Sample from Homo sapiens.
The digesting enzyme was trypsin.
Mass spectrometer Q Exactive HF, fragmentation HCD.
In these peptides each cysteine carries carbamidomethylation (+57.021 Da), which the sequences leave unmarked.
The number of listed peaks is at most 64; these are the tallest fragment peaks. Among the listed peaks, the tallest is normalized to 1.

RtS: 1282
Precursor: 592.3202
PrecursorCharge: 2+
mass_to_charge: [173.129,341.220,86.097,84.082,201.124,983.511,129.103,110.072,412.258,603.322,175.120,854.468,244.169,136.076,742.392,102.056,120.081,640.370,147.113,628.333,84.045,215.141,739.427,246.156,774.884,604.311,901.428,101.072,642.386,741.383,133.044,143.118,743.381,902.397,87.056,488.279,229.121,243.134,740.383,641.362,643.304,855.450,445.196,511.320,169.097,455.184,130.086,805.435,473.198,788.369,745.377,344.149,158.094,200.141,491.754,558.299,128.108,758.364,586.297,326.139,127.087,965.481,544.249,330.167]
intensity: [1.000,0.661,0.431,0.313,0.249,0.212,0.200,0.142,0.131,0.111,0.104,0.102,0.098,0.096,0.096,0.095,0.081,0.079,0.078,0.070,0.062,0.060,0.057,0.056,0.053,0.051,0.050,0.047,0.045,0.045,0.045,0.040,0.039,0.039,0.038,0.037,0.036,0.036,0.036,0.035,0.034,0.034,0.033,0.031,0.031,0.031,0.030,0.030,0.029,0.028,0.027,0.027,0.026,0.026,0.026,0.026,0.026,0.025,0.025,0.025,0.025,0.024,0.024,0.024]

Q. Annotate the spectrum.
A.
m/z 147.113: y1
m/z 244.169: y2
m/z 341.220: y3
m/z 412.258: y4
m/z 511.320: y5
m/z 640.370: y6
m/z 854.468: y8
m/z 983.511: y9
m/z 201.124: b2
m/z 330.167: b3
m/z 445.196: b4
m/z 129.103: y1-H2O
m/z 130.086: y1-NH3
m/z 173.129: a2
m/z 169.097: internal-AP
m/z 215.141: internal-IE-CO
m/z 229.121: internal-VE
m/z 243.134: internal-IE
m/z 326.139: internal-EDV-H2O
m/z 344.149: internal-EDV
m/z 84.045: immonium E-H2O
m/z 84.082: immonium K-NH3
m/z 86.097: immonium L/I
m/z 102.056: immonium E

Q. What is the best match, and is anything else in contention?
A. {"SIEDVEVAPPK": "firm, 99%"}

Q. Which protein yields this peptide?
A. All-trans-retinol dehydrogenase [NAD(+)] ADH1B (ADH1B, P00325), residues 23 to 33.

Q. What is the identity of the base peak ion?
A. The signal at m/z 173.129 is annotated a2: the first 2 residues (SI), charge 1+, minus CO.